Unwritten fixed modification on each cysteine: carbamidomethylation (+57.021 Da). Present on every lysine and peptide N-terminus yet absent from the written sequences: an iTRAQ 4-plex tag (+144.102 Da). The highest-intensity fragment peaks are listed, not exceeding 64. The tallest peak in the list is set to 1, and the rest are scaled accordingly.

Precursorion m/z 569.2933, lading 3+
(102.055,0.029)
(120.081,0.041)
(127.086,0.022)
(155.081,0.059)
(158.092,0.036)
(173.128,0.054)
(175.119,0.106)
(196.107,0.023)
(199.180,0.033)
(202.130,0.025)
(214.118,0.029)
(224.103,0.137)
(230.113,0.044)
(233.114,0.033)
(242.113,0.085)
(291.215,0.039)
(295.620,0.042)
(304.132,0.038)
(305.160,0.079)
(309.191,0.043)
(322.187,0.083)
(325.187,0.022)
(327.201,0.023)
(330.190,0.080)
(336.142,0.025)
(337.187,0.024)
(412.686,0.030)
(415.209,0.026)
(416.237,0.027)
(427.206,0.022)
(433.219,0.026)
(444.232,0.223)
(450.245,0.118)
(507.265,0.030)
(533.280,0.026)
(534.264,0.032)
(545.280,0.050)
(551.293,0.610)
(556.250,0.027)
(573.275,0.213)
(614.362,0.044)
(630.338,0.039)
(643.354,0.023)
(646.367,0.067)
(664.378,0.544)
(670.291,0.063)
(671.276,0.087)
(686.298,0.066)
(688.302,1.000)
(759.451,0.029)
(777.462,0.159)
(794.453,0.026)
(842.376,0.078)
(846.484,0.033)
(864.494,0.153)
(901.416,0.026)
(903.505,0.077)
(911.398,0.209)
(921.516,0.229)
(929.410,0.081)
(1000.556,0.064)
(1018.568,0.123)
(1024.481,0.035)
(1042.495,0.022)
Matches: {"GQNEDPGSLLTQFR": "near certain"}
Molecular formula: C70[13C]3H116N21[15N]O25 | Mass error: +1.6 ppm | Residues the ladder does not order: none
Explained peaks:
mz,ion
688.30,b5
551.29,y4
664.38,y5
921.52,y8
444.23,b3
573.28,b4
911.40,b8-H2O
777.46,y6
864.49,y7
224.10,int(PGS-H2O)
1018.57,y9
450.25,y3
175.12,y1
671.28,b5-NH3
242.11,int(PGS)
322.19,y2
929.41,b8
330.19,b2
305.16,y2-NH3
842.38,b7
903.51,y8-H2O
646.37,y5-H2O
1000.56,y9-H2O
670.29,b5-H2O
155.08,int(PG)
545.28,a4
230.11,int(TQ)
120.08,imm F
158.09,y1-NH3
1024.48,b9-H2O
846.48,y7-H2O
534.26,y4-NH3
759.45,y6-H2O
102.06,imm E
416.24,a3
556.25,b4-NH3
433.22,y3-NH3
533.28,y4-H2O
901.42,a8
202.13,b1
1042.50,b9
127.09,int(PG-CO)
427.21,b3-NH3

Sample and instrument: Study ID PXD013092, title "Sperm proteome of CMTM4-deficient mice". The sample analysed here came from Mus musculus. The sample: material: sperm; itraq mix: Cmtm4 knockout and wild type. Cleaved with trypsin. Acquired on Q Exactive.